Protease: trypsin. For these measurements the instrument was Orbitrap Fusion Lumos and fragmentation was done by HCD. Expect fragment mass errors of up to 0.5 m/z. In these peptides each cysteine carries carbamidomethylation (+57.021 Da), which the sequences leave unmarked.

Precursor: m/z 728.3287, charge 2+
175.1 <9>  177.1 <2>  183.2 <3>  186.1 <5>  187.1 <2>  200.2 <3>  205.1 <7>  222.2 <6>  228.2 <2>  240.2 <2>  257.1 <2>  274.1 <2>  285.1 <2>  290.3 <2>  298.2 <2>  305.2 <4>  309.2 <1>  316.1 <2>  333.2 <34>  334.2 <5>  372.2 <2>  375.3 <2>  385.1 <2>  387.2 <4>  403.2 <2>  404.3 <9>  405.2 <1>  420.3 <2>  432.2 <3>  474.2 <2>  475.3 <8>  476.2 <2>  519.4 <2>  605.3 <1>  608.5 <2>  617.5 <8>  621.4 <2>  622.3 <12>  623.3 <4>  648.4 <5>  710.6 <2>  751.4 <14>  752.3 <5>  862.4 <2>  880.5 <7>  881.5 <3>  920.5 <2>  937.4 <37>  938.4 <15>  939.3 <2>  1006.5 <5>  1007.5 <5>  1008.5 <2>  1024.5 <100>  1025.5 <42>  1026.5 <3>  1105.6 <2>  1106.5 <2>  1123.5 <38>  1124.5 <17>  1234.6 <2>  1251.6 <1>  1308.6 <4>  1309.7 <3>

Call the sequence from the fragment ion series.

The precursor, m/z 728.3287 with charge state 2+, has neutral mass 1454.643 Da.

y ions in order from the C-terminus, measured from water plus a proton (19.018):
y1 175.1: +156.1 = R
y2 290.3: +115.2 = D
y3 404.3: +114.0 = N
y4 475.3: +71.0 = A
y5 622.3: +147.0 = F
y6 751.4: +129.1 = E
y7 880.5: +129.1 = E
y8 937.4: +56.9 = G
y9 1024.5: +87.1 = S
y10 1123.5: +99.0 = V
y12 1308.6: +185.1 = tentatively A + N, or G + K/Q, order unknown
From: last y ion; to: whole peptide (MH+); difference: 147.1 = F

b series, N-terminal end first, starting from the mass of a proton (1.007):
b2 205.1: +204.1 = tentatively F + G, or G + M(+15.99), order unknown
b3 333.2: +128.1 = K/Q
b4 432.2: +99.0 = V

Given the precursor mass, the b ion at 205.1 and the y ion at 1308.6 break bonds that are 57.0 apart: G

Record: peptide FGQVSGEEFANDR, matched; mass 1454.643 Da, calculated. Caveat: nothing in these steps tells K from Q.

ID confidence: 99%
Explained peaks: y9 1024.5, y9 iso1 1025.5, y10 1123.5, y8 937.4, b3 333.2, y10 iso1 1124.5, y8 iso1 938.4, y6 751.4, y5 622.3, y1 175.1, y3 404.3, y11-H2O^2 617.5, y4 475.3, b2 205.1, y7 880.5, y6 iso1 752.3, y9-NH3 1007.5, y9-H2O 1006.5, a3 305.2, y12 1308.6, y5 iso1 623.3, y3-NH3 387.2, y7 iso1 881.5, y12 iso1 1309.7, b4 432.2, y2 290.3, y4 iso1 476.2, y9-NH3 iso1 1008.5, y3 iso1 405.2